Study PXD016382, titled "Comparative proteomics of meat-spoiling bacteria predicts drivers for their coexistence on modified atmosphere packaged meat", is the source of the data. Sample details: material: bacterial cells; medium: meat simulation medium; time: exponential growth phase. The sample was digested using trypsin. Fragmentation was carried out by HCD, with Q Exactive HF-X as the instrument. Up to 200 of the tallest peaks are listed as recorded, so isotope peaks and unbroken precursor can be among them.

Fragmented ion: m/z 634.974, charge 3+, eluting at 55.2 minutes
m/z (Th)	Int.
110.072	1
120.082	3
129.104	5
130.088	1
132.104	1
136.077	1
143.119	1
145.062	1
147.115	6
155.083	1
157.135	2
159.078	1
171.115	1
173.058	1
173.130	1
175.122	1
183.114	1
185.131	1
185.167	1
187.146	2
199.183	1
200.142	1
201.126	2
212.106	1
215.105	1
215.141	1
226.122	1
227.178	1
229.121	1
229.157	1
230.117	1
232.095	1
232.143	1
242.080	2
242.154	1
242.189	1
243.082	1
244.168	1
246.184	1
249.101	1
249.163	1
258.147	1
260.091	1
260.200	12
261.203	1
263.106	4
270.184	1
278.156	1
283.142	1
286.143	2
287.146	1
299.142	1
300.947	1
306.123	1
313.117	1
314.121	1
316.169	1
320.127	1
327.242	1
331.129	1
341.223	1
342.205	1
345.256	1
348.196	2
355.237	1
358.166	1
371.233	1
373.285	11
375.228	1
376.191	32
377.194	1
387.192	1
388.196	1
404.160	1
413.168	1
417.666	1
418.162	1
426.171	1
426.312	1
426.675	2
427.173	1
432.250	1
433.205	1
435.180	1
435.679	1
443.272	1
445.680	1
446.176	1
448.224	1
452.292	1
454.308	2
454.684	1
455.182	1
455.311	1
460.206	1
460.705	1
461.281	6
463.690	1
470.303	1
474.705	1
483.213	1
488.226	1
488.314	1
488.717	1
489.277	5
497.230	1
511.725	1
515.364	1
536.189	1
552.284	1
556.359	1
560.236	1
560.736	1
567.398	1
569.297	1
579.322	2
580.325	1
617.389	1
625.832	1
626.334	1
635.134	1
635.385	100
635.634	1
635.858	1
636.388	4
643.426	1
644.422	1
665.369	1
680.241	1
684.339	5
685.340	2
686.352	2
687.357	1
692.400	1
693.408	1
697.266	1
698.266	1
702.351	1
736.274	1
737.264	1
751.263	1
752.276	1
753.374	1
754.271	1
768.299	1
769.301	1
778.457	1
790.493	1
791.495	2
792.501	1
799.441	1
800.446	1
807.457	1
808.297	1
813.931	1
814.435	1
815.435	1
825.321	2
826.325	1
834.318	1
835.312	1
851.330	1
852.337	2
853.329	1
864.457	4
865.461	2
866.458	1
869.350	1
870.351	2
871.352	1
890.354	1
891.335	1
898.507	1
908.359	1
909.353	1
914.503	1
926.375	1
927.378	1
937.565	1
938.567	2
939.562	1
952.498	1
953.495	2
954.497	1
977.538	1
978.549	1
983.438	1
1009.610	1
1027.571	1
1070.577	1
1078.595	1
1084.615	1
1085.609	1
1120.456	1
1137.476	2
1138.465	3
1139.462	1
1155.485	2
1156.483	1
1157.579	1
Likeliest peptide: [Carbamidomethyl]-QHGDDSGATLGDIFGDKL (low, 50%) or QH[Carbamidomethyl]GDDSGATLGDIFGDKL (very low, 15%)
Localization is not certain.
Observed mass: 1901.900 Da
Annotated peaks for the leading candidate:
132.104  y1
260.200  y2
375.228  y3
432.250  y4
579.322  y5
692.400  y6
864.457  y8
977.538  y9
489.277  y9²⁺
1078.595  y10
697.266  b6
754.271  b7
825.321  b8
413.168  b8²⁺
926.375  b9
463.690  b9²⁺
242.189  y2-H2O
753.374  y15-H2O²⁺
306.123  b2-NH3
680.241  b6-NH3
736.274  b7-H2O
737.264  b7-NH3
808.297  b8-NH3
404.160  b8-H2O²⁺
908.359  b9-H2O
454.684  b9-H2O²⁺
511.725  b10-NH3²⁺
110.072  imm. H
120.082  imm. F
261.203  y2 13C
455.182  b9-H2O²⁺ 13C
580.325  y5 13C
693.408  y6 13C
698.266  b6 13C
826.325  b8 13C
865.461  y8 13C
866.458  y8 13C2
927.378  b9 13C
978.549  y9 13C